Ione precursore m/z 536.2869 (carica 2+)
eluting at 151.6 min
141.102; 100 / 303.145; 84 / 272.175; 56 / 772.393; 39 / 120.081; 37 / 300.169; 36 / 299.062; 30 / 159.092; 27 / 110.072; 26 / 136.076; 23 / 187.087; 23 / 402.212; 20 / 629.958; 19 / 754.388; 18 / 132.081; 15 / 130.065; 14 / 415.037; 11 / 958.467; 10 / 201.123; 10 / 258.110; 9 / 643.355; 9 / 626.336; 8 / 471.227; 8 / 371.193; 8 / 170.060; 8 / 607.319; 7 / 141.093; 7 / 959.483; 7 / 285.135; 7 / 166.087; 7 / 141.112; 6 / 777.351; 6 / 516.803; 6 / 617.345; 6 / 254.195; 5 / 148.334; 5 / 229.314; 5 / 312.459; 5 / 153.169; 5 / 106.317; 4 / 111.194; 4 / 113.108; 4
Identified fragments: y1 +F 166.087, y2 +H 303.145, y3 +V 402.212, y5 +QL 643.355, y6 +E 772.393, y7 +W 958.467, b2 +LW 300.169, y2-H2O 285.135, y5-NH3 626.336, y6-H2O 754.388, y7-NH3^2 471.227, a2 272.175, int(EQ) 258.110, int(EQL) 371.193, imm(H) 110.072, imm(F) 120.081, imm(W) 159.092
Top candidate: LWEQLVHF (confidence 99%)
Modifications: none | Formula: C53H74N12O12 | Theoretical neutral mass: 1070.5549 Da | Precursor error: +4.0 ppm | Matched intensity: 55% | Bonds covered: 6 of 7 | Precursor neutral mass: 1070.559 Da | Stretches of unproven order: Q4-L5

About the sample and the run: Origin (species): Homo sapiens. Conditions of this sample: material: formalin-fixed paraffin-embedded tumor tissue; clinical group: diffuse large B-cell lymphoma; mixed: patient tumor and super-SILAC cell line standard; extract: tryptic peptides, strong anion exchange fractionation. Peptide fragmentation: HCD.